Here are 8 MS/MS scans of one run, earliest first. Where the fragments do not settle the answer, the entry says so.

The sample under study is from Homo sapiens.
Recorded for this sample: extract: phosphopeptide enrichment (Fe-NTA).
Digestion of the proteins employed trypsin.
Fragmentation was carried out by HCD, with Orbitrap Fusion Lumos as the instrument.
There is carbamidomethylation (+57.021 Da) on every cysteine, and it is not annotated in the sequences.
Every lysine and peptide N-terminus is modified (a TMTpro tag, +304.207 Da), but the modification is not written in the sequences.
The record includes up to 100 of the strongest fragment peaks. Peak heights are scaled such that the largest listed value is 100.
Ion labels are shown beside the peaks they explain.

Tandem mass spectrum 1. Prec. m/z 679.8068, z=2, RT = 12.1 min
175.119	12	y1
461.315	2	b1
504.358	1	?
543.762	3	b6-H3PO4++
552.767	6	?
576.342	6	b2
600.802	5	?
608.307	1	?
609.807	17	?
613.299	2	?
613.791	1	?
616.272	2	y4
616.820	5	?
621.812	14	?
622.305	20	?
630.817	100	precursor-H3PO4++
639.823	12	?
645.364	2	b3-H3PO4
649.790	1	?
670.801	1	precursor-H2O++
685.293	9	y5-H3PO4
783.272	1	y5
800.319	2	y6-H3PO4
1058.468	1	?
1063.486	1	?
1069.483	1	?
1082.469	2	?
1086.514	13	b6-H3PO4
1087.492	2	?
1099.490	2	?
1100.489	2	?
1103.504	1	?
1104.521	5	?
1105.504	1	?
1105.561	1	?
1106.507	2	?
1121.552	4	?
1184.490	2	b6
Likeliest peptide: RDS[Phospho]YYDR
P(correct): 0.99

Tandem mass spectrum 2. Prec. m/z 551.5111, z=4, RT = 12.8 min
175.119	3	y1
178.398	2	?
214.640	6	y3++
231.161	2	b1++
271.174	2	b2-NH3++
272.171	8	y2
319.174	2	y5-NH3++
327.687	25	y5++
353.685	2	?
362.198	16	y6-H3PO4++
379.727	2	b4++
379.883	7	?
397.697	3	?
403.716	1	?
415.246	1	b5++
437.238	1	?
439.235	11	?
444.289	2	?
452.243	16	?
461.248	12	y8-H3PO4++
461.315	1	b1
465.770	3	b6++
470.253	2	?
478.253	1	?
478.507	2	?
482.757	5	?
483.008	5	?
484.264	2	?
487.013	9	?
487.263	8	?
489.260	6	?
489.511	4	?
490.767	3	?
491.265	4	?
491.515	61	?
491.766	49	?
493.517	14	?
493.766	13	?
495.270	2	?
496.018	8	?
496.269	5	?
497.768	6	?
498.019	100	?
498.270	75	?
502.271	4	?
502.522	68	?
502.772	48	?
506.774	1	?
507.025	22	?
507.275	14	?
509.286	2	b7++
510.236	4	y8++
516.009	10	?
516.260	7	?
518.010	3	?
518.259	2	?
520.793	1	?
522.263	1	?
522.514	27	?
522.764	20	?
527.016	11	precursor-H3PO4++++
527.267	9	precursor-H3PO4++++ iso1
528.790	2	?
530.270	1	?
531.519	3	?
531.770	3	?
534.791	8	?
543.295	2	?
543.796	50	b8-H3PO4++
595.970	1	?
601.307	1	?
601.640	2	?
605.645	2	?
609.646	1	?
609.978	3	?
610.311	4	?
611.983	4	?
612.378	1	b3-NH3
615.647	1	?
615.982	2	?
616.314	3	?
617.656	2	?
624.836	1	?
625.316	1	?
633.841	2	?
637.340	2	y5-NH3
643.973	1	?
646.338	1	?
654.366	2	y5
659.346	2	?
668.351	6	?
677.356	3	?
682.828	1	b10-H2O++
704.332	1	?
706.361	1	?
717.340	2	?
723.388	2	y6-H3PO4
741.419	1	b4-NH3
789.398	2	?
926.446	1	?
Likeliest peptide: RPAEATSS[Phospho]PTS[Phospho]PERPR
P(correct): 0.95

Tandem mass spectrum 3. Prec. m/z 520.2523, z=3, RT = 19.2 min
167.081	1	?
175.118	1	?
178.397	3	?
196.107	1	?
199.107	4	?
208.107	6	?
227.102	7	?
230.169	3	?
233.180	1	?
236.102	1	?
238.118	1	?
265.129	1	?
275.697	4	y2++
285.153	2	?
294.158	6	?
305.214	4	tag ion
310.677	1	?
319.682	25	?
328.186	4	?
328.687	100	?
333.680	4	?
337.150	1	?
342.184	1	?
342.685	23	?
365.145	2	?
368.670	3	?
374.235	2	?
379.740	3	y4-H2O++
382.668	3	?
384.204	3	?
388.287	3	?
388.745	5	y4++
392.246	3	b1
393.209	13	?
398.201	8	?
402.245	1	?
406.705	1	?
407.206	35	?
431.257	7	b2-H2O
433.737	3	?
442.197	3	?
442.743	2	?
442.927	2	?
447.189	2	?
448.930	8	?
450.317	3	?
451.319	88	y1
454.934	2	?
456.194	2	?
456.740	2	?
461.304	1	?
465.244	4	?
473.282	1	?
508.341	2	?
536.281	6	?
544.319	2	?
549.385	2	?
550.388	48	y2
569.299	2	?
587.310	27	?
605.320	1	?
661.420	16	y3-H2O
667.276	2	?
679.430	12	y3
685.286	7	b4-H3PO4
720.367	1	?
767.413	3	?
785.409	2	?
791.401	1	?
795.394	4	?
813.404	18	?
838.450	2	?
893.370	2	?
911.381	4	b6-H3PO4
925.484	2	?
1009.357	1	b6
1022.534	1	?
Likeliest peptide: SGS[Phospho]S[Phospho]PEVK
P(correct): 0.90
Other contenders: S[Phospho]GSS[Phospho]PEVK (prob. 0.05)
The peaks do not settle the modification site.

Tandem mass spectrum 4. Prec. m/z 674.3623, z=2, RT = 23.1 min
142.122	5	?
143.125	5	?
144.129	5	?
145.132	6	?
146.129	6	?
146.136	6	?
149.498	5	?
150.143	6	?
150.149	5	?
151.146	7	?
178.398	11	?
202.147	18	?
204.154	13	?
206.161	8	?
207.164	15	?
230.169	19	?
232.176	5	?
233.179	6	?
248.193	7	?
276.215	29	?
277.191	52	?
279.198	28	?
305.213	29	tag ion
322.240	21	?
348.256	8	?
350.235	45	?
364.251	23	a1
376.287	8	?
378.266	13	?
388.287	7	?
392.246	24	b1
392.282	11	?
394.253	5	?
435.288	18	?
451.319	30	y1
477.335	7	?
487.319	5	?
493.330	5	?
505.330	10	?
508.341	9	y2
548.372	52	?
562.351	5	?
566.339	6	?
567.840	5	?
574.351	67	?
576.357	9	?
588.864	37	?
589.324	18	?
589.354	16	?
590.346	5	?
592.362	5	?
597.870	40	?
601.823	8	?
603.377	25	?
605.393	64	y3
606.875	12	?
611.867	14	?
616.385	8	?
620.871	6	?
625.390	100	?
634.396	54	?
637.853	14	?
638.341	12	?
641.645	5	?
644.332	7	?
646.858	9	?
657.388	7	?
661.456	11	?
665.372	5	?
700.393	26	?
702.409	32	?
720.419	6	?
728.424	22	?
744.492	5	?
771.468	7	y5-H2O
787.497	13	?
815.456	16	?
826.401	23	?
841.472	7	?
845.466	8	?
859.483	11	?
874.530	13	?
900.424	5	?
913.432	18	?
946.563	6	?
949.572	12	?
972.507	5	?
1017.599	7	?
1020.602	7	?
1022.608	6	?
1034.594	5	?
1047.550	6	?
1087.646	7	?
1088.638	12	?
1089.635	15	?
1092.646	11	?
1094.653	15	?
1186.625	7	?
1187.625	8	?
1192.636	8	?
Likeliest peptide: SS[Phospho]PSPGK
P(correct): 0.55
Other contenders: SSPS[Phospho]PGK (prob. 0.35)
The peaks do not settle the modification site.

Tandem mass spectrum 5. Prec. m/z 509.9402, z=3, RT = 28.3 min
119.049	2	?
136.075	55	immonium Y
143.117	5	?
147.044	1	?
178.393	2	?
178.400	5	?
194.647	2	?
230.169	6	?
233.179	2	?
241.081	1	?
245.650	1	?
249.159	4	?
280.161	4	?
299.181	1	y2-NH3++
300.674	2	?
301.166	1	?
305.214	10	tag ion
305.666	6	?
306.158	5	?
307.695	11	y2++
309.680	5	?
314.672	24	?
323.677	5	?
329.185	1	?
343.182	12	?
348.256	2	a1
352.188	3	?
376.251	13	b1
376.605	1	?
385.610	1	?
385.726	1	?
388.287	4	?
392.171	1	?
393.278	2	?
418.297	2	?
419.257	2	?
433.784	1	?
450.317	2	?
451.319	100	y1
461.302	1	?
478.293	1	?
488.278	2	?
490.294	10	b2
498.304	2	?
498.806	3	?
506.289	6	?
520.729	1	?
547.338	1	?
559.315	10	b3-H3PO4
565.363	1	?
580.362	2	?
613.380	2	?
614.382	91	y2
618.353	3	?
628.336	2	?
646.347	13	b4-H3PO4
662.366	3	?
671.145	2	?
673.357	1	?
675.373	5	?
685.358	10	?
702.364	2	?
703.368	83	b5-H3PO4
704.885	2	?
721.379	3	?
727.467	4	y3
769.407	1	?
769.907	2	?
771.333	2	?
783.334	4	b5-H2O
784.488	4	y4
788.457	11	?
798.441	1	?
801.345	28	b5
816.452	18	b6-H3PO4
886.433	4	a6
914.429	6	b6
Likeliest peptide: ANS[Phospho]SGLYK
P(correct): 0.98

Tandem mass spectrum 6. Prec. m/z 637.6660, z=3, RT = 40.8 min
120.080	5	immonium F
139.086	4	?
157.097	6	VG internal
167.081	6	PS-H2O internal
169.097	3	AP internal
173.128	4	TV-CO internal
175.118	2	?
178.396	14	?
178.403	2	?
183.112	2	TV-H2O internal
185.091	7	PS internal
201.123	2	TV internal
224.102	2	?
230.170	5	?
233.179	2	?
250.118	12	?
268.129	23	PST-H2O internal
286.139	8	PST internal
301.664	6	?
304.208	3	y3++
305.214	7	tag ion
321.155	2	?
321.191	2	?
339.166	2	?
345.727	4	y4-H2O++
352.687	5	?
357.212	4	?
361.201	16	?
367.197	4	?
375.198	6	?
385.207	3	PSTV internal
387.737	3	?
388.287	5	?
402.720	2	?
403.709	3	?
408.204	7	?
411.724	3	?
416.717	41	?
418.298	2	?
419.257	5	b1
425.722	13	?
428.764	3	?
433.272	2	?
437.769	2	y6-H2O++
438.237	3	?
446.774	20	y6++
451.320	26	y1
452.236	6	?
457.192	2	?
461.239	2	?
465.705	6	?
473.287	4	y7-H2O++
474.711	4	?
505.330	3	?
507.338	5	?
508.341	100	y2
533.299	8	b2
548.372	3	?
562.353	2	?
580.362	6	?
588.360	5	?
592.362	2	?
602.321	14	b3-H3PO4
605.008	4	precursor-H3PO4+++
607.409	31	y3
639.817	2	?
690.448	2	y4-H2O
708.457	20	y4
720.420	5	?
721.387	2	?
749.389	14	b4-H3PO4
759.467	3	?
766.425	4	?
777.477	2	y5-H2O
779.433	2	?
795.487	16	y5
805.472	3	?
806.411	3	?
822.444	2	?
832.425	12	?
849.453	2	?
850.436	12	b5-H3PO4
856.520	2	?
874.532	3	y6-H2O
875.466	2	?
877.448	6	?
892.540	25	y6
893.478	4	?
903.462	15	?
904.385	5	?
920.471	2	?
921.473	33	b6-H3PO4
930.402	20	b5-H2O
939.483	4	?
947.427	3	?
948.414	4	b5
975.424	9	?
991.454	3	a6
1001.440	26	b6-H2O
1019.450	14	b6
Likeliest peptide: NNS[Phospho]FTAPSTVGK
P(correct): 0.99

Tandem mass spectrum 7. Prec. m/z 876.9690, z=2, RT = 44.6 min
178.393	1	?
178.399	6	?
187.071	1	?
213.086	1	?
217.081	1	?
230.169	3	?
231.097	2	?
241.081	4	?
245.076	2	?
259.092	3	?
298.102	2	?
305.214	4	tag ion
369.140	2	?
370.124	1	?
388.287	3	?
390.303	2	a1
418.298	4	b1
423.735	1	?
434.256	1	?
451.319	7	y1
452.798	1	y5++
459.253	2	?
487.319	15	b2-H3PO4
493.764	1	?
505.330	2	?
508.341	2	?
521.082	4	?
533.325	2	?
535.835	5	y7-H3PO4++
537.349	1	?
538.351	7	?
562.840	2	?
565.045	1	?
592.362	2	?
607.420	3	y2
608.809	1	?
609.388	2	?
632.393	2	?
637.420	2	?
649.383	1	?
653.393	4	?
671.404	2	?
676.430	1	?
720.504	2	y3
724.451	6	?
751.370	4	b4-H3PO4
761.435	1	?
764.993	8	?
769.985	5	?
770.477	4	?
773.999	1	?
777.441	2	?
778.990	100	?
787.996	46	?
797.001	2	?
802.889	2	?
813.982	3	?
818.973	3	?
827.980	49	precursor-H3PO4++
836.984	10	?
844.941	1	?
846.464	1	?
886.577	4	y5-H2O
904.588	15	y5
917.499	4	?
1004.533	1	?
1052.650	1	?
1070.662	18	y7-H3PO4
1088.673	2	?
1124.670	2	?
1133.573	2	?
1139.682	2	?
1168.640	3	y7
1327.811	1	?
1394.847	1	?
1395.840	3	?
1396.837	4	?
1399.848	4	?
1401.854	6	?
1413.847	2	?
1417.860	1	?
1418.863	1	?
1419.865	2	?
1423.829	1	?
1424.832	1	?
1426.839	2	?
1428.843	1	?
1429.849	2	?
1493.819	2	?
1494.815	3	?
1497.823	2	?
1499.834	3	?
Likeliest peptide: LS[Phospho]PS[Phospho]PSLRK
P(correct): 0.99

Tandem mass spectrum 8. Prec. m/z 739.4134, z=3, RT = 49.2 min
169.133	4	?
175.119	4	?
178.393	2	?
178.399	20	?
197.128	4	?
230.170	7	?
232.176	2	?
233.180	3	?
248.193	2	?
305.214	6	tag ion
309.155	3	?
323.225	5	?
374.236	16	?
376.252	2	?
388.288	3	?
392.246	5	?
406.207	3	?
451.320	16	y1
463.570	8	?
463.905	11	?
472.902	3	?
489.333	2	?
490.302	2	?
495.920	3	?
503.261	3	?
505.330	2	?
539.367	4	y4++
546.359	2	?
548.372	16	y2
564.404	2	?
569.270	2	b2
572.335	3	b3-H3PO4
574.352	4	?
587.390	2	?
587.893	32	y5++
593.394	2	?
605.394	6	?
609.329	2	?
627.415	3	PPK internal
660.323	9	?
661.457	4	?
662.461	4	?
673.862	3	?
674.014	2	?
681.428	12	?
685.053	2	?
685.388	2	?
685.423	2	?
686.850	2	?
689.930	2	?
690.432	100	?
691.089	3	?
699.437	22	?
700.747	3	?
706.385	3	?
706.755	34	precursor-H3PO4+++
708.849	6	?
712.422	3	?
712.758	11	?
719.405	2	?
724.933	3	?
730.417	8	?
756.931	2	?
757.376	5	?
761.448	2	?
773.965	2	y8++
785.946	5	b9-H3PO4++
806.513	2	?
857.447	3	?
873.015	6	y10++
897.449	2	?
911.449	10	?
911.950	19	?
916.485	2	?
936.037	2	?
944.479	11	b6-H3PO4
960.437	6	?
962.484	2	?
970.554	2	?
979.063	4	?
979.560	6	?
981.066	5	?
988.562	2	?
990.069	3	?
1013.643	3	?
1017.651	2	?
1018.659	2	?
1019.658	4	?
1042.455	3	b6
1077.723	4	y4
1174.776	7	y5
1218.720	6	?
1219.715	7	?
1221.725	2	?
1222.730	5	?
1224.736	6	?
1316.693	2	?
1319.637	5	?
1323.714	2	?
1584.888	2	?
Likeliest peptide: S[Phospho]PTWGEPPKPK
P(correct): 0.85
Other contenders: SPT[Phospho]WGEPPKPK (prob. 0.15)
The peaks do not settle the modification site.